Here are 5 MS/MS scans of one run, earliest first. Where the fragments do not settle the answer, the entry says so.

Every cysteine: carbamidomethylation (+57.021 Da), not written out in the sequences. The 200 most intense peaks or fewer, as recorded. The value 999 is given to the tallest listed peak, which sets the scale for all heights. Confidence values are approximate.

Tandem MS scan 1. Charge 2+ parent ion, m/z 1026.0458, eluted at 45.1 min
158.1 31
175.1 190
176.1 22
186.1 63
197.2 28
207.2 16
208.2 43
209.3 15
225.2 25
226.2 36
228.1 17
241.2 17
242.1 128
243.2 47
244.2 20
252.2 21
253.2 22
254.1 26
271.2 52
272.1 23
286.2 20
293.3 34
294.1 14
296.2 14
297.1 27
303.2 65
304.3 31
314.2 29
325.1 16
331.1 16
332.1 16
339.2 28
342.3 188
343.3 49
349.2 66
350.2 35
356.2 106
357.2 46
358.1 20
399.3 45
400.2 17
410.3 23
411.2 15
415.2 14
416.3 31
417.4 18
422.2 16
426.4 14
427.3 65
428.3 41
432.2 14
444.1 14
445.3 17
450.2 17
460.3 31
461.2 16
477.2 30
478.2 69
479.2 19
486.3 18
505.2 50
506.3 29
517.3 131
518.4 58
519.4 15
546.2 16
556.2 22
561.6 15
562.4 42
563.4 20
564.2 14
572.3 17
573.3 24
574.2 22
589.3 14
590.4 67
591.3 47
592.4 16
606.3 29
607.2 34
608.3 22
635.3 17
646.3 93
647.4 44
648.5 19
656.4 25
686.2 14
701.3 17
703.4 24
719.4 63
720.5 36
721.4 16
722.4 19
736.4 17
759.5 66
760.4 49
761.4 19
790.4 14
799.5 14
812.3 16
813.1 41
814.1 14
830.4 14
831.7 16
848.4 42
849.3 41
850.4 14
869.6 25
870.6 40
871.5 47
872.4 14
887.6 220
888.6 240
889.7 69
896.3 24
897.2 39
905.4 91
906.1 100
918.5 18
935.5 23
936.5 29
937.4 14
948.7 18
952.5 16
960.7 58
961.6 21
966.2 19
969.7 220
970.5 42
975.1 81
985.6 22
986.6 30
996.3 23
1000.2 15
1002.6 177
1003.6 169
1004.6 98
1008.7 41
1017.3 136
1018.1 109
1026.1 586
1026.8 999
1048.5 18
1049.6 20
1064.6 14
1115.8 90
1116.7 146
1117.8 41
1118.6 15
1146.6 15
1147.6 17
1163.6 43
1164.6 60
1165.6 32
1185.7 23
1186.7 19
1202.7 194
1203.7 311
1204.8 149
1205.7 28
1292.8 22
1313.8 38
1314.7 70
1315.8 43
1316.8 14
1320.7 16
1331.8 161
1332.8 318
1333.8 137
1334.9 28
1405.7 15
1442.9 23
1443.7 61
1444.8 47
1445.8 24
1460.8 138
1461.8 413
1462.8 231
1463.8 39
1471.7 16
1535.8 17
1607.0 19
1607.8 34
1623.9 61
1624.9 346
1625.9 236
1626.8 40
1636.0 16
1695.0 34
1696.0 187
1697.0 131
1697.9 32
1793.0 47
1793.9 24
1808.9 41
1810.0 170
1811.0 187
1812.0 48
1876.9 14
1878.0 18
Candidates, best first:
1. IKNAYEESLDQ[+0.9840]LETLKR (tentative)
2. IKNAYEESLDQLETLKR with an M+1 precursor (tentative)
3. IKN[+0.9840]AYEESLDQLETLKR (speculative)
Fragment ions for the leading candidate:
ion	m/z
y1	175.1
b2-17	225.2
b2	242.1
y2	303.2
b3-17	339.2
b3	356.2
b4-17	410.3
y3	416.3
b4	427.3
y4	517.3
y4 13C	518.4
a5	562.4
b5-17	573.3
b5	590.4
y5	646.3
y5 13C	647.4
b6	719.4
b6 13C	720.5
y6	759.5
y13(2+)	813.1
b7	848.4
y7-18	870.6
y7-17	871.5
y7-17 13C	872.4
y7	888.6
y7 13C	889.7
b8-17	918.5
b8	935.5
y16-18(2+)	960.7
y16(2+)	969.7
y8-18	985.6
y8-17	986.6
y8	1003.6
y8 13C	1004.6
p-18(2+)	1017.3
y9	1116.7
y9 13C	1117.8
b10-17	1146.6
b10	1163.6
y10-18	1185.7
y10	1203.7
y10 13C	1204.8
b11	1292.8
y11-18	1314.7
y11	1332.8
y11 13C	1333.8
b12	1405.7
y12	1461.8
y12 13C	1462.8
y13-18	1607.0
y13	1624.9
y13 13C	1625.9
b14	1636.0
y14	1696.0
y14 13C	1697.0
y15-17	1793.0
y15-17 13C	1793.9
y15	1810.0
y15 13C	1811.0
b16	1876.9
b16 13C	1878.0

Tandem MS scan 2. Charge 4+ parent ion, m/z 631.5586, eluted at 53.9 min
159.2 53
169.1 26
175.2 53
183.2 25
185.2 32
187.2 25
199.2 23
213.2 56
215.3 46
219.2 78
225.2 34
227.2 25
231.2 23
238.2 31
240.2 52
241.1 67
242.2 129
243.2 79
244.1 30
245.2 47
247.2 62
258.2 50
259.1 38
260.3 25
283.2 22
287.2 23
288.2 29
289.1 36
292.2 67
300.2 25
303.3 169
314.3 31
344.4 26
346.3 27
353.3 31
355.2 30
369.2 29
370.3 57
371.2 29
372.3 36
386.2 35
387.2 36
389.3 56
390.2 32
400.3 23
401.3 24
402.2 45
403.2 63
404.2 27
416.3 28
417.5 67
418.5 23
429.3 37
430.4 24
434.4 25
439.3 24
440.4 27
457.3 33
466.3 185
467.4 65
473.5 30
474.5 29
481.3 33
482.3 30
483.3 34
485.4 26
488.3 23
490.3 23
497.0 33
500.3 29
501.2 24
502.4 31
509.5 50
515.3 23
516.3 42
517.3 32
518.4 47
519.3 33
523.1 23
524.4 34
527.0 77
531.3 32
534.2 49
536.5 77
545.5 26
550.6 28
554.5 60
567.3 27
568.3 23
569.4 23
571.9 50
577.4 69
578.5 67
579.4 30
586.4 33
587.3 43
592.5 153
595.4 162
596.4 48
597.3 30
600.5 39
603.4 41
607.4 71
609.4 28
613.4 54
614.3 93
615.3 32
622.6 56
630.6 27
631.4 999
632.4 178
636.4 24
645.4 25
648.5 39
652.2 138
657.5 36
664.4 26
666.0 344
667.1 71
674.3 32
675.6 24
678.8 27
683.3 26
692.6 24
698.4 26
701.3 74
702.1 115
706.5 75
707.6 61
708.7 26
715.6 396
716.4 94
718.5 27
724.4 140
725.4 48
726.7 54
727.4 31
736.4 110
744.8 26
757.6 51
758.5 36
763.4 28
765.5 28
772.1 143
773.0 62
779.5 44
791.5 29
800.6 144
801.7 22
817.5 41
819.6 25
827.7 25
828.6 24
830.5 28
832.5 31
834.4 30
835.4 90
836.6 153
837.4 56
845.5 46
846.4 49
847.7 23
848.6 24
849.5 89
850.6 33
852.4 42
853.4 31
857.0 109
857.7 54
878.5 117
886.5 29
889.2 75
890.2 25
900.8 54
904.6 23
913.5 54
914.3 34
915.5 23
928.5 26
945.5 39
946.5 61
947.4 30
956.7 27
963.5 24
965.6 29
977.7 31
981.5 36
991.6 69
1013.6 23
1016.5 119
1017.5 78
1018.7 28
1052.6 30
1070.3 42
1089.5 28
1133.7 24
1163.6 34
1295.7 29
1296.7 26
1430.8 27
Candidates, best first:
1. LQQFFNHHMFVLEQEEYKK[+27.9949] (good)
2. LQQFFNHHMFVLEQEEYK[+27.9949]K (speculative)
Mods: formylation on K19 | Molecular formula: C117H167N29O32S | Error: +0.0 ppm | Intensity explained: 26% | Stretches of unproven order: L1-Q2, N6-H8
Fragment ions for the leading candidate:
ion	m/z
y1	175.2
b2-17	225.2
b2	242.2
y2	303.3
b3	370.3
y3	466.3
y3 13C	467.4
b4-17	500.3
b8(2+)	527.0
b9(2+)	592.5
y4	595.4
y4 13C	596.4
b5	664.4
b10(2+)	666.0
b11(2+)	715.6
y5	724.4
y5 13C	725.4
y11(2+)	736.4
b12(2+)	772.1
y6-18	834.4
y6-17	835.4
b13(2+)	836.6
y6	852.4
b14(2+)	900.8
y7-18	963.5
y7	981.5
b8	1052.6

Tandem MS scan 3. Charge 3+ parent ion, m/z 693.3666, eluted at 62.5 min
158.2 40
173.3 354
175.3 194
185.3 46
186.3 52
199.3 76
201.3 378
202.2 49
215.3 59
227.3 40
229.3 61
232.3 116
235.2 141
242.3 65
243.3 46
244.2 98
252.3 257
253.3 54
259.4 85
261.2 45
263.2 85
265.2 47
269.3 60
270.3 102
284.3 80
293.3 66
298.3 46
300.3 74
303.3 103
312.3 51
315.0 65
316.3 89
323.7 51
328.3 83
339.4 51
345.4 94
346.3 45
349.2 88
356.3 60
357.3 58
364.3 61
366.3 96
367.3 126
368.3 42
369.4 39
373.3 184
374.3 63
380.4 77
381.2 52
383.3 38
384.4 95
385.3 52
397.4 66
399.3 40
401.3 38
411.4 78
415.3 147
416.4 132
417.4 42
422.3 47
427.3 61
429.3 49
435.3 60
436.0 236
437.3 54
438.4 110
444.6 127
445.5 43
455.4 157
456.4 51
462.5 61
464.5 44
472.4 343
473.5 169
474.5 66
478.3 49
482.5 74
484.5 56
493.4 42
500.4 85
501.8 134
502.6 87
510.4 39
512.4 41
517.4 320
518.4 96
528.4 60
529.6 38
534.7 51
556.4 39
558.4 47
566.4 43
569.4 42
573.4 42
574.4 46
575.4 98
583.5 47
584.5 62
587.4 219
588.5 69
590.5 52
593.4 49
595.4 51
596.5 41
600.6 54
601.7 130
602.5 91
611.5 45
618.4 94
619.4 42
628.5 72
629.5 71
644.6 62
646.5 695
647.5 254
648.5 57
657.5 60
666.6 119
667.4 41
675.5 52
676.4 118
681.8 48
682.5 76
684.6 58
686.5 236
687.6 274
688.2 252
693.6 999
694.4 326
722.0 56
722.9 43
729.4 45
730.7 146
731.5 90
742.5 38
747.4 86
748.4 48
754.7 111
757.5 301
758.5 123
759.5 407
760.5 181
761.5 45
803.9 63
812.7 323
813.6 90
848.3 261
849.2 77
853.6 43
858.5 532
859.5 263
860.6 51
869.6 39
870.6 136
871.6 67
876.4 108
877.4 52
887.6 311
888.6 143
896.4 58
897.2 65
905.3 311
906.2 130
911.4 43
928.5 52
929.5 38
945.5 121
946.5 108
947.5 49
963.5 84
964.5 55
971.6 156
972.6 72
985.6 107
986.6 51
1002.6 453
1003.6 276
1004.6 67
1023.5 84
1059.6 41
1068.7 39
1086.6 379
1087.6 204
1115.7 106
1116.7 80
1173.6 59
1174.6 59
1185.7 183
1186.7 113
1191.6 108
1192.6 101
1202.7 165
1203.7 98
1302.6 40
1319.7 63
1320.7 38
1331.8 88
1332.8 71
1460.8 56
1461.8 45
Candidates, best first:
1. [+27.9949]-IKNAYEESLDQLETLKR (fair)
Fragment ions:
ion	m/z
y1	175.3
y4(2+)	259.4
b2	270.3
y2	303.3
a3	356.3
b3-18	366.3
b3-17	367.3
b3-17 13C	368.3
b3	384.4
y3	416.4
y3 13C	417.4
a4	427.3
y7(2+) or y11(3+)	444.6
b4	455.4
b4 13C	456.4
b8(2+)	482.5
y4-17	500.4
y4	517.4
y4 13C	518.4
y9(2+)	558.4
b10-18(2+)	587.4
b5	618.4
b5 13C	619.4
y5-18	628.5
y5	646.5
y5 13C	647.5
y11(2+)	666.6
p-18(3+)	687.6
b6-18	729.4
y6-17	742.5
b6	747.4
b6 13C	748.4
y6	759.5
y6 13C	760.5
y13(2+)	812.7
y14(2+)	848.3
y7-18	869.6
y7-17	870.6
y7-17 13C	871.6
b7	876.4
b7 13C	877.4
y7	887.6
y15(2+)	905.3
b8-18	945.5
b8	963.5
b8 13C	964.5
y8	1002.6
y8 13C	1003.6
b9-17	1059.6
y9	1115.7
y9 13C	1116.7
b10-18	1173.6
b10	1191.6
b10 13C	1192.6
y10	1202.7
y10 13C	1203.7
b11-17	1302.6
b11	1319.7
b11 13C	1320.7
y11	1331.8
y11 13C	1332.8
y12	1460.8
y12 13C	1461.8

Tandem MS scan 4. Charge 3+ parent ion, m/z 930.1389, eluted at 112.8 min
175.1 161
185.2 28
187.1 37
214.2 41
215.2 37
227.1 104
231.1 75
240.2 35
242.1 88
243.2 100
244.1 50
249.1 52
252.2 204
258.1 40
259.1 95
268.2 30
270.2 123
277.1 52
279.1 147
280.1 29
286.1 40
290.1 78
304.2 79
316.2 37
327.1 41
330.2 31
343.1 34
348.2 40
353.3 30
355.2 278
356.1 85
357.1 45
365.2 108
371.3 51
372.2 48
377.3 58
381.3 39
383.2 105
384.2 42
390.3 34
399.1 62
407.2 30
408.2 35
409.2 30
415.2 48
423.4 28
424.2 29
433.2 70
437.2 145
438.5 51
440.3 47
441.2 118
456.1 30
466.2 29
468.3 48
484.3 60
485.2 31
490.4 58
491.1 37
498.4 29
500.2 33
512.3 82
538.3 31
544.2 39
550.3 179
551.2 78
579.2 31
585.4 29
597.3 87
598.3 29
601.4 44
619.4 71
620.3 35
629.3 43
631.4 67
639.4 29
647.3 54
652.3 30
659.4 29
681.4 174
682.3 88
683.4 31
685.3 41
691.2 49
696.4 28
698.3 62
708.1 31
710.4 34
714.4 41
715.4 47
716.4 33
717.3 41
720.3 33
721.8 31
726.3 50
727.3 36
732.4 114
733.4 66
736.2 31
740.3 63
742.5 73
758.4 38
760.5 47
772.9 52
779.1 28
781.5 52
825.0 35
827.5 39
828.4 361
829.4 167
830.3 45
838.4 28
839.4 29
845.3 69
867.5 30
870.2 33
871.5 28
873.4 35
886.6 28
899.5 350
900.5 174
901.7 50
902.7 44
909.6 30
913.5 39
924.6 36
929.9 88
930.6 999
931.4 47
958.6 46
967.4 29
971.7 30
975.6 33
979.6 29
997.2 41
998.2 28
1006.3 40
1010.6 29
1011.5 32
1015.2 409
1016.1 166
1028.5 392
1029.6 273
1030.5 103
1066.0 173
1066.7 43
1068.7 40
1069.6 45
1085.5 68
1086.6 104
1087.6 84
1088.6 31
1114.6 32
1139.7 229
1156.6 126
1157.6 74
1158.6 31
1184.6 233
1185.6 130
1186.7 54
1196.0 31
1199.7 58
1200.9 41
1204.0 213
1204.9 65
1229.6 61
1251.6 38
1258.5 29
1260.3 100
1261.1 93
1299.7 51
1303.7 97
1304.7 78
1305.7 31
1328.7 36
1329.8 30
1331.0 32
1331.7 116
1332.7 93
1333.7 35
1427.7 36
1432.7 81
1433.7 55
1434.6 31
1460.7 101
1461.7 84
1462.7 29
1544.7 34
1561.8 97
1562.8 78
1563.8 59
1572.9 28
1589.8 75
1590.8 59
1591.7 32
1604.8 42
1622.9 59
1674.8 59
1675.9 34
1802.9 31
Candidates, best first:
1. IKIEFTPEQIEEFK[+27.9949]EAFMLFDR (tentative)
2. IK[+27.9949]IEFTPEQIEEFKEAFMLFDR (speculative)
3. [+27.9949]-IKIEFTPEQIEEFKEAFMLFDR (speculative)
Fragment ions for the leading candidate:
ion	m/z
y1	175.1
a2	214.2
b2	242.1
y2	290.1
b5(2+)	316.2
b3	355.2
b3 13C	356.1
y3	437.2
b4	484.3
y4	550.3
y4 13C	551.2
b5	631.4
y5	681.4
y5 13C	682.3
b6-18	714.4
b6-17	715.4
b6	732.4
b6 13C	733.4
y6	828.4
y7	899.5
y7 13C	900.5
b8	958.6
y8-17	1011.5
y8	1028.5
y8 13C	1029.6
b9-17	1069.6
b9	1086.6
b9 13C	1087.6
y9	1184.6
y9 13C	1185.6
b10	1199.7
b11	1328.7
b11 13C	1329.8
y10	1331.7
y10 13C	1332.7
y11	1460.7
y11 13C	1461.7
y12	1589.8
y12 13C	1590.8
b13	1604.8

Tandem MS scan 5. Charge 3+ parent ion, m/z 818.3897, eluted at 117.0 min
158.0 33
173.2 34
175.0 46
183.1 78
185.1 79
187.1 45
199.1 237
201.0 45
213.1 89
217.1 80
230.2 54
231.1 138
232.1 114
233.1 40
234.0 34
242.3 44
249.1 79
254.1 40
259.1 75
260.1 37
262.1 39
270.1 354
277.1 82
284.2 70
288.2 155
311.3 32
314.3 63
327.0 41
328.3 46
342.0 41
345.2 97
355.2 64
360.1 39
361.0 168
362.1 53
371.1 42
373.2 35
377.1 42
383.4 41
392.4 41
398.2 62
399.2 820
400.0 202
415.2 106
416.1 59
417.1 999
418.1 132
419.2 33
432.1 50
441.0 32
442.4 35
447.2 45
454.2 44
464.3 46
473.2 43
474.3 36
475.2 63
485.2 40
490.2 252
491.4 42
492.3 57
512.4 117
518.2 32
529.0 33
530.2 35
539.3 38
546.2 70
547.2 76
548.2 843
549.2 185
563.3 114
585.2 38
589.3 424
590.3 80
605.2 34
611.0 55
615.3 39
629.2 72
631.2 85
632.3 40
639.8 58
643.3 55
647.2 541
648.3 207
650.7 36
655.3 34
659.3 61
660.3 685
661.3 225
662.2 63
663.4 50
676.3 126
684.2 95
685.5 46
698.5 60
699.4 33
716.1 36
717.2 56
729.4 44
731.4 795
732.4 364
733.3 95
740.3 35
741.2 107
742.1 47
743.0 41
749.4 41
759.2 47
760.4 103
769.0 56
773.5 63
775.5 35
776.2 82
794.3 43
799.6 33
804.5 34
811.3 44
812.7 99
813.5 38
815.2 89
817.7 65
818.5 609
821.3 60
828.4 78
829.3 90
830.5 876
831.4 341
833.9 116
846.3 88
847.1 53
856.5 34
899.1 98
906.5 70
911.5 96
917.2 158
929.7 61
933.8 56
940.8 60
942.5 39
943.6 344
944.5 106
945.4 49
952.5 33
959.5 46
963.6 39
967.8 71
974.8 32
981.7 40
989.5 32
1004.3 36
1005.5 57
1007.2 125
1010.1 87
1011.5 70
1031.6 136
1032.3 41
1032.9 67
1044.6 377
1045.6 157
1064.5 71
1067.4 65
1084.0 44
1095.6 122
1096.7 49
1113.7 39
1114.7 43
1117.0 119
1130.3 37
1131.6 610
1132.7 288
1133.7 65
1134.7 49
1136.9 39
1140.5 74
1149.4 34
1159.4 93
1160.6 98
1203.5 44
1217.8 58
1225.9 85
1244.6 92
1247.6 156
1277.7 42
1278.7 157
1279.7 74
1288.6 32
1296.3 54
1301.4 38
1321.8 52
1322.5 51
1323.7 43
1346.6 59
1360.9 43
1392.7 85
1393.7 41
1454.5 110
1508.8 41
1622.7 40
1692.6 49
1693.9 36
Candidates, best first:
1. [+27.9949]-TASEMVLADDNFSTIVAAVEEGR (good)
Mods: formylation on the N-terminus | Molecular formula: C103H165N27O40S | Error: +1.8 ppm | Intensity explained: 51% | Stretches of unproven order: T1-A2
Fragment ions:
ion	m/z
a2	173.2
y1	175.0
b2-18	183.1
b2	201.0
y2	232.1
b3-18	270.1
b3	288.2
b4-18	399.2
b4-18 13C	400.0
b4	417.1
b4 13C	418.1
y4	490.2
y4 13C	491.4
b5-18	530.2
b5	548.2
b5 13C	549.2
y5	589.3
y5 13C	590.3
b6	647.2
b6 13C	648.3
y6	660.3
y6 13C	661.3
y7	731.4
y7 13C	732.4
b7	760.4
y8	830.5
y9	943.6
y9 13C	944.5
y19-18(2+)	1010.1
y10	1044.6
y10 13C	1045.6
y11	1131.6
y11 13C	1132.7
y12	1278.7
y12 13C	1279.7
b12	1322.5
b12 13C	1323.7
y13	1392.7
y13 13C	1393.7
y15	1622.7
y16	1693.9

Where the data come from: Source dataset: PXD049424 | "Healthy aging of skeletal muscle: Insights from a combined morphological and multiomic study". Biological source: Homo sapiens. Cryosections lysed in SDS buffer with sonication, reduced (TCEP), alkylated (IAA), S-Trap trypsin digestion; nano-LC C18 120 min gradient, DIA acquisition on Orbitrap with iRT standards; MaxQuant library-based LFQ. Recorded for this sample: material: skeletal muscle biopsy; clinical group: healthy (no neuromuscular disorder); extract: whole tissue protein lysate, tryptic digest. enzyme=trypsin. Tandem mass spectra were obtained on Orbitrap Fusion Lumos by means of HCD fragmentation. Fragment masses are of low resolution, good to about 0.5 m/z.